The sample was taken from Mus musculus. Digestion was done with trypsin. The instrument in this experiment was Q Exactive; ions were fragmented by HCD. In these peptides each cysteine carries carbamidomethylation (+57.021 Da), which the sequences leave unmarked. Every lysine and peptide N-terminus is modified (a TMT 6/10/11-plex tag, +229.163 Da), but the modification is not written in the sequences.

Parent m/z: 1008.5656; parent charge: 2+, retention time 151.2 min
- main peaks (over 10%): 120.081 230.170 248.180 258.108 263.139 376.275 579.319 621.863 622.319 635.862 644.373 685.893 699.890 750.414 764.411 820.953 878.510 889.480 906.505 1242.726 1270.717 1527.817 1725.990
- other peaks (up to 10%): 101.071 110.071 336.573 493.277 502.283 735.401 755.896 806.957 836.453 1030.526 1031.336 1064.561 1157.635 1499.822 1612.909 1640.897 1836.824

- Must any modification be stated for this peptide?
  Negative.

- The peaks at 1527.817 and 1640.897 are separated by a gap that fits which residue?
  The gap comes to 113.080. The residue that fits is leucine or isoleucine (L/I), residue mass 113.084.

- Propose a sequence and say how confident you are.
  LREFMPPGLQELIPF - 99%

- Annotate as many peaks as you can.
    101.071 imm. Q
  120.081 imm. F
  230.170 intact tag
  258.108 int QE
  263.139 y2
  493.277 int PPGLQ
  579.319 b8++
  622.319 int PPGLQE
  635.862 b9++
  699.890 b10++
  755.896 b11-NH3++
  764.411 b11++
  820.953 b12++
  878.510 a5
  889.480 b5-NH3
  906.505 b5
  1157.635 b8
  1242.726 a9
  1270.717 b9
  1499.822 a11
  1527.817 b11
  1612.909 a12
  1640.897 b12

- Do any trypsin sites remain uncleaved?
  Missed cleavages: 1; C-terminal to R2.

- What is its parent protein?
  Serine--tRNA ligase, cytoplasmic (Sars1, P26638), residues 456 to 470.

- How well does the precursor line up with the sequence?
  Calculation gives m/z 1008.5631, hence an error of +2.5 ppm.

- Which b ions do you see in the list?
  b5, b8, b9, b10, b11 and b12.